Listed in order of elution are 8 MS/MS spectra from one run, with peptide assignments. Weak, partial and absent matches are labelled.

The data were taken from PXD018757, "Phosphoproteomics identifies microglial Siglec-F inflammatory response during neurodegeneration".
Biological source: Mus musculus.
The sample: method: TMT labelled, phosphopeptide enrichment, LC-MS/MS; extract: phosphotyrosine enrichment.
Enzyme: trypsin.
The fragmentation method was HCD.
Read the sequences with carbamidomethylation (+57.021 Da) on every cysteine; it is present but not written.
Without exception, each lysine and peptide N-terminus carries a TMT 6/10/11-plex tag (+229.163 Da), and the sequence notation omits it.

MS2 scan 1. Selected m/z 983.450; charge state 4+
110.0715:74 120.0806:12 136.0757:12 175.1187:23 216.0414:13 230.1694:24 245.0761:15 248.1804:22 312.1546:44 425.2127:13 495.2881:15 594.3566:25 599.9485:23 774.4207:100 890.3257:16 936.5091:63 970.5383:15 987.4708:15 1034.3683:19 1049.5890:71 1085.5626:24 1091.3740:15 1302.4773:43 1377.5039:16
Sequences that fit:
* HQVVQDLPPANTFVGTGDTTSTGSEQY(ph)SDYSYR isolated at M+1 | speculative
* HQVVQDLPPANTFVGTGDTTSTGSEQYSDY(ph)SYR isolated at M+1 | speculative
* HQVVQDLPPANTFVGTGDTTSTGSEQYS(ph)DYSYR isolated at M+1 | speculative
Peak labels for the leading candidate:
175.1187 y1
425.2127 y3
1377.5039 y10
495.2881 b2
594.3566 b3
936.5091 b6
1049.5890 b7
110.0715 imm(H)
120.0806 imm(F)
136.0757 imm(Y)
216.0414 imm(Y(ph))
230.1694 intact tag

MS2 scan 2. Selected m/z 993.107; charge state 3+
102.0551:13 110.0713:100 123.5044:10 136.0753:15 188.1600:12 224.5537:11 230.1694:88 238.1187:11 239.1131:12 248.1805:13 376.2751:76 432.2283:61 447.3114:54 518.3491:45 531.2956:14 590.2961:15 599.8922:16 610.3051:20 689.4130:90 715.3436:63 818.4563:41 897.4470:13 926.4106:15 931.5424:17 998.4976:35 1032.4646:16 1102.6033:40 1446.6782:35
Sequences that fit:
* SDVS(ph)DIST(ph)HTVTY(ph)GNIEGNAAK | speculative
* SDVS(ph)DISTHT(ph)VTY(ph)GNIEGNAAK | speculative
* SDVS(ph)DIS(ph)THTVTY(ph)GNIEGNAAK | speculative
Peak labels for the leading candidate:
376.2751 y1
447.3114 y2
518.3491 y3
689.4130 y5
818.4563 y6
931.5424 y7
1102.6033 y9
1446.6782 y11
432.2283 b2
531.2956 b3
926.4106 b6
715.3436 b5-98
239.1131 internal HT
102.0551 imm(E)
110.0713 imm(H)
136.0753 imm(Y)
230.1694 intact tag

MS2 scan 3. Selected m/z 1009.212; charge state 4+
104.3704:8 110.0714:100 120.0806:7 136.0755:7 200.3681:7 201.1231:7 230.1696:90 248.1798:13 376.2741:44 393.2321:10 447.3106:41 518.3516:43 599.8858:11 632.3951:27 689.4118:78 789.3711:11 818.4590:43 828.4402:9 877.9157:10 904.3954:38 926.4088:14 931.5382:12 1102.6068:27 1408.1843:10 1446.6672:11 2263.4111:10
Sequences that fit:
* YSGHDDLIRS(ph)DVS(ph)DISTHTVTY(ph)GNIEGNAAK | speculative
* YSGHDDLIRS(ph)DVS(ph)DISTHT(ph)VTYGNIEGNAAK | speculative
* YSGHDDLIRS(ph)DVS(ph)DIST(ph)HTVTYGNIEGNAAK | speculative
* YSGHDDLIRS(ph)DVS(ph)DIS(ph)THTVTYGNIEGNAAK | speculative
Peak labels for the leading candidate:
376.2741 y1
447.3106 y2
518.3516 y3
632.3951 y4
689.4118 y5
818.4590 y6
931.5382 y7
1102.6068 y9
1446.6672 y11
393.2321 b1
789.3711 b5
904.3954 b6
926.4088 b14-98(2+)
201.1231 internal IS
110.0714 imm(H)
136.0755 imm(Y)
230.1696 intact tag

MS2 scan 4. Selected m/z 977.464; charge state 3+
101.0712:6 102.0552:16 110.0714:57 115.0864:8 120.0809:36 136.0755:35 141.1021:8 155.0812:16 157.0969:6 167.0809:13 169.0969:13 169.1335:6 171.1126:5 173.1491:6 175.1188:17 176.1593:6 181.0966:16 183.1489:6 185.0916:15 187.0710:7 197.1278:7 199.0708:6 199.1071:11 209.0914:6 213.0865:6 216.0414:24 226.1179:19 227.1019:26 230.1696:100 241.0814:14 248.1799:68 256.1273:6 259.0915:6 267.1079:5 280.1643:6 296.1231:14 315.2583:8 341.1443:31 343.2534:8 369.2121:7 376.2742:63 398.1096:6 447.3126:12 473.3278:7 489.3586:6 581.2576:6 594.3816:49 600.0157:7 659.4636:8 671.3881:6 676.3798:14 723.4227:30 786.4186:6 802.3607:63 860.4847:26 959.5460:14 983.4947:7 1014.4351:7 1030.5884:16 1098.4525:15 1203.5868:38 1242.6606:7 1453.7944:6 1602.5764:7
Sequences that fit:
* TY(ph)IDPDTY(ph)EDPSLAVHEFAK isolated at M+1 | good
* TY(ph)IDPDT(ph)YEDPSLAVHEFAK isolated at M+1 | speculative
Formula: C121[13C]8H193N25[15N]2O46P2
Intensity explained: 52%
Backbone bonds with an ion: 11 of 19
Peak labels for the leading candidate:
376.2742 y1
447.3126 y2
594.3816 y3
723.4227 y4
860.4847 y5
959.5460 y6
1030.5884 y7
786.4186 y12(2+)
802.3607 b4
1014.4351 b6
1602.5764 b10
369.2121 internal PSLA
102.0552 imm(E)
110.0714 imm(H)
120.0809 imm(F)
136.0755 imm(Y)
216.0414 imm(Y(ph))
230.1696 intact tag

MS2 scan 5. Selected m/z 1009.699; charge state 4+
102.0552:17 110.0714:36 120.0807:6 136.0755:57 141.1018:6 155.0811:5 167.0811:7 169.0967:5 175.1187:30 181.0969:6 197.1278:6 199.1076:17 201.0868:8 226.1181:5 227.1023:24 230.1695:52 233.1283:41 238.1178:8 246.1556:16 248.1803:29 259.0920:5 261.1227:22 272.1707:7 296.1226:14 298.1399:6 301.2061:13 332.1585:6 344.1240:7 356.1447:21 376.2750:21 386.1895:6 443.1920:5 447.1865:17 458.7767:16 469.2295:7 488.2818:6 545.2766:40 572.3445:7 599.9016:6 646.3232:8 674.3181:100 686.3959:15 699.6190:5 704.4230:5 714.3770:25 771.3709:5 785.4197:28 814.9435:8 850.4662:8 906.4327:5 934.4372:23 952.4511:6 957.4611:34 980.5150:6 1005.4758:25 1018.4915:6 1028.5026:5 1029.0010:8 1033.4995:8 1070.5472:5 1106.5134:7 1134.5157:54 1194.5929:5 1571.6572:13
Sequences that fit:
* AEDEPYAEPYADYGGLQEHVY(ph)EEIGDAPELEAR isolated at M+1 | fair
* AEDEPYAEPYADYGGLQ(deam)EHVY(ph)EEIGDAPELEAR | speculative
Organism: Mus musculus
Peak labels for the leading candidate:
175.1187 y1
246.1556 y2
488.2818 y4
714.3770 y6
785.4197 y7
957.4611 y9
1070.5472 y10
1571.6572 y13
301.2061 b1
545.2766 b3
674.3181 b4
771.3709 b5
934.4372 b6
1005.4758 b7
1134.5157 b8
646.3232 a4
1106.5134 a8
141.1018 internal AP-28
169.0967 internal AP
199.1076 internal EP-28
201.0868 internal AE
227.1023 internal EP
233.1283 internal PY-28
259.0920 internal EE
261.1227 internal PY
298.1399 internal AEP
332.1585 internal PYA
447.1865 internal PYAD
469.2295 internal PELE
102.0552 imm(E)
110.0714 imm(H)
136.0755 imm(Y)
230.1695 intact tag

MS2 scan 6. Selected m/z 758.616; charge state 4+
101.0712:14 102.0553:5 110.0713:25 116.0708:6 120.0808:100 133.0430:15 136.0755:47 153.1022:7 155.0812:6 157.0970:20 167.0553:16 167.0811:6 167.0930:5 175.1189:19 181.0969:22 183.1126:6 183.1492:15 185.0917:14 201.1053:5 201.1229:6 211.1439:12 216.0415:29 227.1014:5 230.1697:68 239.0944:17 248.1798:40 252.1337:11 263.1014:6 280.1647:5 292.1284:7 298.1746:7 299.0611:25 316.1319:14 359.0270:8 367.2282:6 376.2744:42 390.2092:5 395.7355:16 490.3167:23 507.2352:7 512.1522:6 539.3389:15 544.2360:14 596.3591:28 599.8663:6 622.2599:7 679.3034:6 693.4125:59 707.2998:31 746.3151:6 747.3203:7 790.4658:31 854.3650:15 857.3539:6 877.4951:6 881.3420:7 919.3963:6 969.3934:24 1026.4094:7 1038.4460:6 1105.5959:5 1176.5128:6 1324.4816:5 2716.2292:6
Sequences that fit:
* Y(ph)AYFN(deam)GCSSPTAPLSPMSPPGYK | good
Formula: C129[13C]8H202N27[15N]2O42PS2
Intensity explained: 67%
Backbone bonds with an ion: 12 of 22
Organism: Mus musculus
Peak labels:
376.2744 y1
539.3389 y2
596.3591 y3
693.4125 y4
790.4658 y5
395.7355 y5(2+)
877.4951 y6
1105.5959 y8
544.2360 b2
707.2998 b3
854.3650 b4
969.3934 b5
1026.4094 b6
679.3034 a3
155.0812 internal PG
157.0970 internal SP-28
167.0811 internal SP-18
183.1126 internal LS-18
183.1492 internal PL-28
185.0917 internal SP
201.1229 internal LS
211.1439 internal PL
252.1337 internal PPG
263.1014 internal FN(deam)
280.1647 internal PLS-18
298.1746 internal PLS
316.1319 internal SPM
120.0808 imm(F)
133.0430 imm(C(cam))
136.0755 imm(Y)
216.0415 imm(Y(ph))
230.1697 intact tag

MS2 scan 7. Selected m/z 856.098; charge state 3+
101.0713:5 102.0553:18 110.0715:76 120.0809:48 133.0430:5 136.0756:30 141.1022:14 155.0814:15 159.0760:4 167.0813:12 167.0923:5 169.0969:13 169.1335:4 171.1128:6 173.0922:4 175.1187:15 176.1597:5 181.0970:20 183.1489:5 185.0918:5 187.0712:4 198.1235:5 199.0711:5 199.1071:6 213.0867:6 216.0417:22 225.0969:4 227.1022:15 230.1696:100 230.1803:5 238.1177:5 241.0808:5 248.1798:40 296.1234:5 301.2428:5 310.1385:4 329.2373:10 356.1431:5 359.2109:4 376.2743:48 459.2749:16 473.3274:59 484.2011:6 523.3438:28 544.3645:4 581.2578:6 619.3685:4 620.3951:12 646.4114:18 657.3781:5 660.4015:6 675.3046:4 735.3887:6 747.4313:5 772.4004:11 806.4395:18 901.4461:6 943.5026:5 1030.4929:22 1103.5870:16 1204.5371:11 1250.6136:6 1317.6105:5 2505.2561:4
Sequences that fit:
* VLGFCHYY(ph)LPEEQFPK isolated at M+1 | tentative
* VLGFCHY(ph)YLPEEQFPK isolated at M+1 | tentative
Organism: Mus musculus
Peak labels for the leading candidate:
376.2743 y1
473.3274 y2
620.3951 y3
1103.5870 y7
329.2373 b1
646.4114 b4
806.4395 b5
943.5026 b6
675.3046 b8(2+)
301.2428 a1
356.1431 internal PEE
484.2011 internal PEEQ
101.0713 imm(Q)
102.0553 imm(E)
110.0715 imm(H)
120.0809 imm(F)
133.0430 imm(C(cam))
136.0756 imm(Y)
216.0417 imm(Y(ph))
230.1696 intact tag

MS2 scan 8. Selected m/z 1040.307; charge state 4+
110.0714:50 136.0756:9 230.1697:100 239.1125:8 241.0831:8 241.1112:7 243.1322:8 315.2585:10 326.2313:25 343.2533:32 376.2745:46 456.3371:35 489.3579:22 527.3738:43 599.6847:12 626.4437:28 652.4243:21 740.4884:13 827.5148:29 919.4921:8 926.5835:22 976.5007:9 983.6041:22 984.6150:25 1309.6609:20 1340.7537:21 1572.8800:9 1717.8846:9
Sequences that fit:
* ILAVNSVGLEDVMHEDAVAALKNTY(ph)DVVYLK isolated at M+1 | fair
* ILAVNSVGLEDVMHEDAVAALKN(deam)T(ph)YDVVYLK | speculative
Peak labels for the leading candidate:
376.2745 y1
489.3579 y2
652.4243 y3
1309.6609 y8
343.2533 b1
456.3371 b2
527.3738 b3
626.4437 b4
740.4884 b5
827.5148 b6
926.5835 b7
983.6041 b8
1340.7537 b11
976.5007 b16(2+)
315.2585 a1
243.1322 internal LE
110.0714 imm(H)
136.0756 imm(Y)
230.1697 intact tag
984.6150 b8 M+1